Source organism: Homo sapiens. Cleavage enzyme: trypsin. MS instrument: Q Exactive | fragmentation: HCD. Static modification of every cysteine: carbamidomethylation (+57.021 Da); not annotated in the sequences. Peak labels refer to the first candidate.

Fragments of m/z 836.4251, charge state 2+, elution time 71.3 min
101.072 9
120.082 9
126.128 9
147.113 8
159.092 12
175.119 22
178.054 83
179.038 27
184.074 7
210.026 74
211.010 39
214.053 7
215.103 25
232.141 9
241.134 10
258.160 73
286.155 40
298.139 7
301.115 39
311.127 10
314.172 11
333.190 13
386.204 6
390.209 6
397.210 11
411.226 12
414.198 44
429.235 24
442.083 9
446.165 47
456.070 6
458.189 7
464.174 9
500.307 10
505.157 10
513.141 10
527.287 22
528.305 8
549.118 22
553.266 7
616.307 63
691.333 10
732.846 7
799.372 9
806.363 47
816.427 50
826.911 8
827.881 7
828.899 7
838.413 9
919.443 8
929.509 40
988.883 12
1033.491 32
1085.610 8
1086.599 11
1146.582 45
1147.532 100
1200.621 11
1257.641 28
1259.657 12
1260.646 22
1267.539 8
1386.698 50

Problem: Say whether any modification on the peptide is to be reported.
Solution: Yes, the peptide has deamidation on N5.

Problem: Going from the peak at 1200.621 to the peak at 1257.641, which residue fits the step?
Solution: Difference 57.020, in line with glycine (G) (residue mass 57.021).

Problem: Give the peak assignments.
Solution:
m/z 175.119: y1
m/z 232.141: y2
m/z 333.190: y3
m/z 390.209: y4
m/z 616.307: y6
m/z 816.427: y8
m/z 929.509: y9
m/z 1085.610: y11
m/z 1200.621: y12
m/z 1257.641: y13
m/z 1386.698: y14
m/z 286.155: b2
m/z 838.413: b8-H2O
m/z 258.160: a2
m/z 397.210: internal-LPEG
m/z 159.092: immonium W

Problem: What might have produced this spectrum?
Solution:
- WVEGN[Deamidated]GVLSLPEGTGR, 95%

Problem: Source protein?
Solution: Polyunsaturated fatty acid lipoxygenase ALOX15 (ALOX15, P16050), residues 99 to 114.